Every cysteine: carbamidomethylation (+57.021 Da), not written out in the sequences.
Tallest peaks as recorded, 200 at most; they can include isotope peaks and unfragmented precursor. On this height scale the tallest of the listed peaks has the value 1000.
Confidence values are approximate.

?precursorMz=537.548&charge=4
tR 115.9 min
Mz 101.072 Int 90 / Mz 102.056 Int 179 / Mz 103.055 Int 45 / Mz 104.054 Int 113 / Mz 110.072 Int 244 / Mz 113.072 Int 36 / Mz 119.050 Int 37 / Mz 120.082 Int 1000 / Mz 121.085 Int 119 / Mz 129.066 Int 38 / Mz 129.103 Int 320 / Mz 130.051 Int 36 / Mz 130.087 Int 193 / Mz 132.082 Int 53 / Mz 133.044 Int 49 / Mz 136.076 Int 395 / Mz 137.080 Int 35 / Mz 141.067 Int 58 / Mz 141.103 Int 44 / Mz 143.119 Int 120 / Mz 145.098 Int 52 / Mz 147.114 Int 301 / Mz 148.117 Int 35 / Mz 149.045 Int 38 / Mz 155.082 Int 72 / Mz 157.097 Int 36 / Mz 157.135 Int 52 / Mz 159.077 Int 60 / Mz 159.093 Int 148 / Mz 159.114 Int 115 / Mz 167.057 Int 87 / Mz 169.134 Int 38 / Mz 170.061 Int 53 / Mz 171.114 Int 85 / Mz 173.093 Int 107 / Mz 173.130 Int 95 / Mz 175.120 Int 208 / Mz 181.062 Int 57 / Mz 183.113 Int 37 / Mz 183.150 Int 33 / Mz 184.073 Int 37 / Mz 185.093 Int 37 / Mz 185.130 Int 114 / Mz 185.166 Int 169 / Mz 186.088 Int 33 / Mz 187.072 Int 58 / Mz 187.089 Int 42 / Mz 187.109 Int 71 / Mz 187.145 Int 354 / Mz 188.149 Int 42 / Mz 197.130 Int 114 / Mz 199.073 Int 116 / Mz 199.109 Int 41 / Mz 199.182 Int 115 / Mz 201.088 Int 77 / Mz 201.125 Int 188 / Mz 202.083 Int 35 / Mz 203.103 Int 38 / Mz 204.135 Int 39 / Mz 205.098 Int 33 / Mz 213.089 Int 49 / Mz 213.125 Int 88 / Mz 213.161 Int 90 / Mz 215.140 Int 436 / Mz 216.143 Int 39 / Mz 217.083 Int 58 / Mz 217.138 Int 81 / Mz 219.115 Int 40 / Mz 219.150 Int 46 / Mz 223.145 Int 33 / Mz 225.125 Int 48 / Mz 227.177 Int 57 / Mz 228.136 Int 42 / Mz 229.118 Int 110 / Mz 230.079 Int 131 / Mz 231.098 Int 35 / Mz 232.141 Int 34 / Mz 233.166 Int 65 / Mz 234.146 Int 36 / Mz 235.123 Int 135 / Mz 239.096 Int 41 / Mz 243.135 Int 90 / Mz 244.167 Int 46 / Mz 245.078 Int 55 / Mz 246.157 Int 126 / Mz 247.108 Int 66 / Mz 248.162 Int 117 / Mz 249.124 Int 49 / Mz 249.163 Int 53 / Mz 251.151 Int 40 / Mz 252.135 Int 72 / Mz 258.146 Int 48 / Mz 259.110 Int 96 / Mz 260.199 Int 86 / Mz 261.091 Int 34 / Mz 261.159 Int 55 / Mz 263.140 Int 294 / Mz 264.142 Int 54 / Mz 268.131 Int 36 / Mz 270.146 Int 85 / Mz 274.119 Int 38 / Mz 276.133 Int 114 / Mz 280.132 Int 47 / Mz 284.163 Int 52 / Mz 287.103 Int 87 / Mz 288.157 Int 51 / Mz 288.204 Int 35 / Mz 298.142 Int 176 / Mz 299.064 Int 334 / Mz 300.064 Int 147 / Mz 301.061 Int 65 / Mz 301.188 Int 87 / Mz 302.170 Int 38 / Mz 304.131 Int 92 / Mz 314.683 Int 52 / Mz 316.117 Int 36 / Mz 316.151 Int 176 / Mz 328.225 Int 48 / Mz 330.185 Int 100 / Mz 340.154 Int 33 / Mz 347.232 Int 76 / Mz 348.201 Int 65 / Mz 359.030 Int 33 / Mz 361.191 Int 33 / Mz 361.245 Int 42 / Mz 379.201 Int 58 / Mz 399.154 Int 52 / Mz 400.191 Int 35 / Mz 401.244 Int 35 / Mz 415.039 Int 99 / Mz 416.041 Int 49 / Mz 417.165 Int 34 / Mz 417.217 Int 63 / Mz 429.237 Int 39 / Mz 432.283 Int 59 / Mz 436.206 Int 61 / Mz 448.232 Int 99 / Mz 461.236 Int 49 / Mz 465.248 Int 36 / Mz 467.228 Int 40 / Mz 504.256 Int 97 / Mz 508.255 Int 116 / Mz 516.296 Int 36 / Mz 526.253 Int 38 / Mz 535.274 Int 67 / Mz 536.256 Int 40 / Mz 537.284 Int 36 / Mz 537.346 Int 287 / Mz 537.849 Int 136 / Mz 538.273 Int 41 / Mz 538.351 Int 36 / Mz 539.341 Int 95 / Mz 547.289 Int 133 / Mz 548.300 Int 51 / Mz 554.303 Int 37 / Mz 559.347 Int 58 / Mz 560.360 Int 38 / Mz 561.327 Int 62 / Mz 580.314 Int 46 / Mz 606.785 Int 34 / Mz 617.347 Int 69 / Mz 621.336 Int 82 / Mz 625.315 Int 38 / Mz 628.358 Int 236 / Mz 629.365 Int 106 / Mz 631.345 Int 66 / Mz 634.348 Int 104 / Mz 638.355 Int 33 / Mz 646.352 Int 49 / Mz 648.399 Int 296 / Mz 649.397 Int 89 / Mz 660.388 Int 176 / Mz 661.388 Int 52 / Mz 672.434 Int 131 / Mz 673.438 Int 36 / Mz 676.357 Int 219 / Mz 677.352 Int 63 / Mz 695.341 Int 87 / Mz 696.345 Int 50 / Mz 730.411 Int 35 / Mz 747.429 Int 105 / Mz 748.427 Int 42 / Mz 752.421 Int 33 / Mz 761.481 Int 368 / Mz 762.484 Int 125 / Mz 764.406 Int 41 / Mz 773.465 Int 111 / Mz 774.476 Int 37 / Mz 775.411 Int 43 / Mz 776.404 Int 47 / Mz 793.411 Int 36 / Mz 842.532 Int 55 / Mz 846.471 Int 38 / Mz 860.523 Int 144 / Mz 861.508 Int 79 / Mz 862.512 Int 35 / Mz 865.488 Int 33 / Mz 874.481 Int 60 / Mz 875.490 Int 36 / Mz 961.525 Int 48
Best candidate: ELATEVLPHLPTAVDEATLK
Certainty: 90%
Modified residues: none; Calculated mass: 2146.1522 Da; Explained intensity: 14%; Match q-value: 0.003; Species: Candida albicans
Ions assigned:
  102.056 a1
  110.072 immonium H
  129.103 y1-18
  130.087 y1-17
  147.114 y1
  148.117 y1+i
  215.140 a2
  216.143 a2+i
  225.125 b2-18
  243.135 b2
  260.199 y2
  361.245 y3
  432.283 y4
  465.248 y9-18(2+)
  526.253 b5-18
  561.327 y5
  676.357 y6

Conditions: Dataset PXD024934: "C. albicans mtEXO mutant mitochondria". Material from Candida albicans was analysed. Sample conditions: material: isolated mitochondria; extract: FASP trypsin digest. Digest: trypsin. Precursors were fragmented using HCD; instrument: LTQ Orbitrap Elite.